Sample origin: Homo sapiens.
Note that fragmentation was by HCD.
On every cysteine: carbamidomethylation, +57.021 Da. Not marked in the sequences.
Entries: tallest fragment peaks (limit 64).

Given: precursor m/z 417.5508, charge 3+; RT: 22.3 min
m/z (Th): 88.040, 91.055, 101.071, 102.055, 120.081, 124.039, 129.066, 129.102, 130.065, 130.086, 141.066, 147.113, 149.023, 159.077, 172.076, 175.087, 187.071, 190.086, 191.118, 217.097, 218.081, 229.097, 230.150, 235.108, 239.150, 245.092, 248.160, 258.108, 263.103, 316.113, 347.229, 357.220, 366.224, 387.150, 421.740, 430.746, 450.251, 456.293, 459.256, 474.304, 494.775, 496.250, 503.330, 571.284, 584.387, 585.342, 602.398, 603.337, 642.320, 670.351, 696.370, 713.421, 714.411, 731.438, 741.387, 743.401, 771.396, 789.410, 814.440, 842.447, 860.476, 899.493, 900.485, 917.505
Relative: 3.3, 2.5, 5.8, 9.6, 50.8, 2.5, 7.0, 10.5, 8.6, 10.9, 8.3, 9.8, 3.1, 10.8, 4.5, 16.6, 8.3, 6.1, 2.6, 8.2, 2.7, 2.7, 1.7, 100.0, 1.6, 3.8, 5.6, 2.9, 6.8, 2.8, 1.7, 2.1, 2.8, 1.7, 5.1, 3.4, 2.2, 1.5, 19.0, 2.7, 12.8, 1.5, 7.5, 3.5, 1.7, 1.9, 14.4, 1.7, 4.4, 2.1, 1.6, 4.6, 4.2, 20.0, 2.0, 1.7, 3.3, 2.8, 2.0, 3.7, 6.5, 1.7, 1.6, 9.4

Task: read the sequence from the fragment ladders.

From precursor m/z 417.5508 and charge 3+, the neutral mass comes to 1249.631 Da.

y ladder, read from the C-terminal end, beginning with water plus a proton (19.018):
y1 147.113: +128.095 = K
y2 248.160: +101.047 = T
y3 347.229: +99.069 = V
y4 503.330: +156.101 = R
y5 602.398: +99.068 = V
y6 731.438: +129.040 = E
y7 860.476: +129.038 = E
y8 917.505: +57.029 = G
Remaining mass between the last y ion and MH+: 333.13 = possibly F + W, or M(+15.99) + W (order not shown)

From these steps alone: [333.13]GEEVRVTK.

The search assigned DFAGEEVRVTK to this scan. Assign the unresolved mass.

333.13 Da is DFA, whose residues add up to 333.132.
The whole peptide comes to 1249.630 Da, against 1249.631 measured.

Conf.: confident, 99%
Annotation: {"a1": 88.04, "int AG-CO": 101.07, "immonium E": 102.06, "immonium F": 120.08, "int AG": 129.07, "y1-H2O": 129.10, "y1-NH3": 130.09, "y1": 147.11, "int GE-CO": 159.08, "int GE": 187.07, "y2-H2O": 230.15, "a2": 235.11, "b2-H2O": 245.09, "y2": 248.16, "int AGE": 258.11, "b2": 263.10, "int GEE": 316.11, "y3": 347.23, "y6-H2O 2+": 357.22, "y6 2+": 366.22, "int AGEE": 387.15, "y7-H2O 2+": 421.74, "y7 2+": 430.75, "y8-H2O 2+": 450.25, "int VRVT": 456.29, "y8 2+": 459.26, "y9 2+": 494.78, "y4": 503.33, "y5-H2O": 584.39, "y5": 602.40, "y6-NH3": 714.41, "y6": 731.44, "y7": 860.48, "y8-H2O": 899.49, "y8-NH3": 900.49, "y8": 917.51}